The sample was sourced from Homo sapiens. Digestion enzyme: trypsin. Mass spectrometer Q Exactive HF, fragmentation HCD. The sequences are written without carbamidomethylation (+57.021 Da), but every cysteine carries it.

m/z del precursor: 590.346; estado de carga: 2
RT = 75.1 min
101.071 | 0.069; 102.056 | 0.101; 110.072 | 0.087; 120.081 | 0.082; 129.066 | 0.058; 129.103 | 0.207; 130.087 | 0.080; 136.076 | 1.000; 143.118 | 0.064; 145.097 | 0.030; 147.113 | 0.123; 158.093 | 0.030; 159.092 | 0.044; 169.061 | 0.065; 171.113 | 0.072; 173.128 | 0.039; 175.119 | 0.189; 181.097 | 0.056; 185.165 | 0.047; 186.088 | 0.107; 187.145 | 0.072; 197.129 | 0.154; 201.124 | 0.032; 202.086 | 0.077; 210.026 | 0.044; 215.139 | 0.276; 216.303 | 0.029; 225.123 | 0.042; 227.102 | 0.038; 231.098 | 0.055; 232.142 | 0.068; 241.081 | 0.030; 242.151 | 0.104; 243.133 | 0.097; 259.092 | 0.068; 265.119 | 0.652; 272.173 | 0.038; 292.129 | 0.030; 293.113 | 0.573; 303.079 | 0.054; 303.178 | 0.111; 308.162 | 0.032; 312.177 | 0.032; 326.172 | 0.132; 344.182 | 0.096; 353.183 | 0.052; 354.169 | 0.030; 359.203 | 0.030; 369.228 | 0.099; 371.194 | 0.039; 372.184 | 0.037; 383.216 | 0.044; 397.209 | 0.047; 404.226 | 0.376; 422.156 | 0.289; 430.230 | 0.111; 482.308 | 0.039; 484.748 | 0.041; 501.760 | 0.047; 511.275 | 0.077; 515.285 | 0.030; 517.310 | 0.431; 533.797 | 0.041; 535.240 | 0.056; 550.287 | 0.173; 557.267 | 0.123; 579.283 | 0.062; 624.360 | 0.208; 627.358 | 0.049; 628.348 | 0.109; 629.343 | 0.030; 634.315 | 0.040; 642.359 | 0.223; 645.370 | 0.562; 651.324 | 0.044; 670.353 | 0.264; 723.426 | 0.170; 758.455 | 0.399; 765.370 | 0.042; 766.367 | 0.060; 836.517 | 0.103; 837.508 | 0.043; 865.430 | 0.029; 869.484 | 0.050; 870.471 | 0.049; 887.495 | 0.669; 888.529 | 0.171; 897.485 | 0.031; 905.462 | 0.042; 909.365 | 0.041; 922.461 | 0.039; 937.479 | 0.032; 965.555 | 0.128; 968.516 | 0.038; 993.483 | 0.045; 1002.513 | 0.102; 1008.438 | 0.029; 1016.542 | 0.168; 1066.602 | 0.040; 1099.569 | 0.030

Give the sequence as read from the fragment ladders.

Since the precursor at m/z 590.346 has charge 2+, its neutral mass is 1178.677 Da.

In the y series, reading runs from the C-terminus and begins at water plus a proton (19.018):
y1 175.119: +156.101 = R
y2 312.177: +137.058 = H
y3 383.216: +71.039 = A
y4 511.275: +128.059 = Q
y5 624.360: +113.085 = L/I
y6 723.426: +99.066 = V
y7 836.517: +113.091 = L/I
y8 965.555: +129.038 = E
y9 1066.602: +101.047 = T
Between the last y ion and the whole peptide (MH+): 113.08 = L/I

b series, read from the N-terminus, starting from a proton (1.007):
b2 215.139: +214.132 = maybe L/I + T; order not shown
b3 344.182: +129.043 = E

Record: peptide LTELVLQAHR, matched; mass 1178.677 Da, calculated. The mass differences alone cannot distinguish L from I.

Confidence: 0.99
Peak identities:
imm(Q) 101.071
imm(E) 102.056
imm(H) 110.072
y1-NH3 158.093
y1 175.119
a2 187.145
b2-H2O 197.129
b2 215.139
y2 312.177
b3-H2O 326.172
b3 344.182
y3 383.216
y4 511.275
y5 624.360
y6 723.426
y7 836.517
y8 965.555
y9 1066.602
Another precursor seems to contribute: YEELQITAGR (2+, m/z 590.31): y2 232.142, b2 293.113, y3 303.178, y4 404.226, b3 422.156, y5 517.310, b4 535.240, y6 645.370, y7 758.455, y8 887.495, y9 1016.542